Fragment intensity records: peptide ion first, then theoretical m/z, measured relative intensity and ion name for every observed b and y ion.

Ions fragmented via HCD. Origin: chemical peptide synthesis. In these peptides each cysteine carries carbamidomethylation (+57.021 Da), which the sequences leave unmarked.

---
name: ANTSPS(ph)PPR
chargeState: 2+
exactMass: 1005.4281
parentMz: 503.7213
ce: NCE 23
mz: [186.087, 287.135, 317.141, 369.224, 374.167, 411.181, 468.203, 536.223, 633.276, 720.308, 821.355]
intensity: [360, 220, 120, 130, 190, 120, 90, 50, 999, 390, 480]
label: ["b2", "b3", "y5(2+)", "y3", "b4", "y7(2+)", "y8(2+)", "y4", "y5", "y6", "y7"]

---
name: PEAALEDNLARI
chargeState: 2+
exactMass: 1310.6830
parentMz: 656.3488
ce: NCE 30
mz: [132.102, 227.103, 288.203, 298.140, 359.240, 369.177, 472.324, 482.261, 586.367, 590.801, 611.304, 701.394, 726.330, 830.437, 840.373, 943.521, 1014.558, 1085.595, 1214.638]
intensity: [107, 959, 80, 693, 93, 466, 53, 186, 266, 200, 80, 346, 53, 773, 27, 653, 480, 999, 306]
label: ["y1", "b2", "y2", "b3", "y3", "b4", "y4", "b5", "y5", "b11(2+)", "b6", "y6", "b7", "y7", "b8", "y8", "y9", "y10", "y11"]

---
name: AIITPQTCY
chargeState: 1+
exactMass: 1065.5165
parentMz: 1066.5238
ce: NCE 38
mz: [182.081, 185.128, 298.213, 342.112, 399.260, 443.159, 571.218, 668.271, 769.319]
intensity: [50, 999, 320, 859, 230, 420, 60, 400, 30]
label: ["y1", "b2", "b3", "y2", "b4", "y3", "y4", "y5", "y6"]